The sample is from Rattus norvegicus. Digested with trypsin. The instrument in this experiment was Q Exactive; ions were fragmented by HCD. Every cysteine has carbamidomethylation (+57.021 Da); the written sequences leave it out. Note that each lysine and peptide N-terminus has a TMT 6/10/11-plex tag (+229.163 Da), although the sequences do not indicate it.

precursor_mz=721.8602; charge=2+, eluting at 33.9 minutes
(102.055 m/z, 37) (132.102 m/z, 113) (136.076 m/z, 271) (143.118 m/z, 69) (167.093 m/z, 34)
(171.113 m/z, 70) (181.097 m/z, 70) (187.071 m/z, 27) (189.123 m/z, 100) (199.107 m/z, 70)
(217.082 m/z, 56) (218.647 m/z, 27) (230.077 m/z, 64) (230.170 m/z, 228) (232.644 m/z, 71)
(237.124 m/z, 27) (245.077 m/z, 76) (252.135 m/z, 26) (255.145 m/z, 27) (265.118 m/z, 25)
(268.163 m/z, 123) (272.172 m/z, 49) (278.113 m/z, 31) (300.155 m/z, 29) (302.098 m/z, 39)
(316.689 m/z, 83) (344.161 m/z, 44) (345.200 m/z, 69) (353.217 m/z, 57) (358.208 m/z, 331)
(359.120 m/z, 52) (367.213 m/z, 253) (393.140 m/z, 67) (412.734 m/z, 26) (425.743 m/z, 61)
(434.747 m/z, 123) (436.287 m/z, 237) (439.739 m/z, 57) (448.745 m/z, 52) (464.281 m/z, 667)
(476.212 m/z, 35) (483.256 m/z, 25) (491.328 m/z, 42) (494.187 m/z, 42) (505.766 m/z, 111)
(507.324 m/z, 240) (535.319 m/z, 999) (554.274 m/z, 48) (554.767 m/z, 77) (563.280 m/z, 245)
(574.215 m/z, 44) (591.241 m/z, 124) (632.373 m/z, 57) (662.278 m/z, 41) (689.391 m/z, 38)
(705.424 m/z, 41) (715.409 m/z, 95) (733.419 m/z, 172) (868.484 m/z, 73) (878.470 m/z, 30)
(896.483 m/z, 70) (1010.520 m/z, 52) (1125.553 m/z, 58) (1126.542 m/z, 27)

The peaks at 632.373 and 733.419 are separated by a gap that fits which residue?
A residue mass of 101.048, that of threonine (T), matches the observed gap of 101.046.

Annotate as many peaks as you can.
- 132.102: y1
- 189.123: y2
- 464.281: b2
- 535.319: b3
- 632.373: b4
- 733.419: b5
- 367.213: b5^2
- 896.483: b6
- 448.745: b6^2
- 1010.520: b7
- 505.766: b7^2
- 1125.553: b8
- 563.280: b8^2
- 171.113: y2-18
- 300.155: y3-18
- 715.409: b5-18
- 358.208: b5-18^2
- 878.470: b6-18
- 439.739: b6-18^2
- 554.274: b8-18^2
- 554.767: b8-17^2
- 436.287: a2
- 507.324: a3
- 705.424: a5
- 868.484: a6
- 181.097: internal PT-18
- 187.071: internal EG
- 199.107: internal PT
- 217.082: internal DE-28
- 230.077: internal ND
- 237.124: internal TY-28
- 245.077: internal DE
- 265.118: internal TY
- 278.113: internal YN
- 302.098: internal DEG
- 359.120: internal NDE
- 393.140: internal YND
- 476.212: internal PTYN
- 494.187: internal TYND
- 591.241: internal PTYND
- 102.055: Imm-E
- 136.076: Imm-Y
- 230.170: whole tag

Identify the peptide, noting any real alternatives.
PHAPTYNDEGL
Probability correct: 99%

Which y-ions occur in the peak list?
y1 and y2.

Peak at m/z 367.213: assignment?
m/z 367.213: b5^2, the first 5 residues (PHAPT), charge 2+.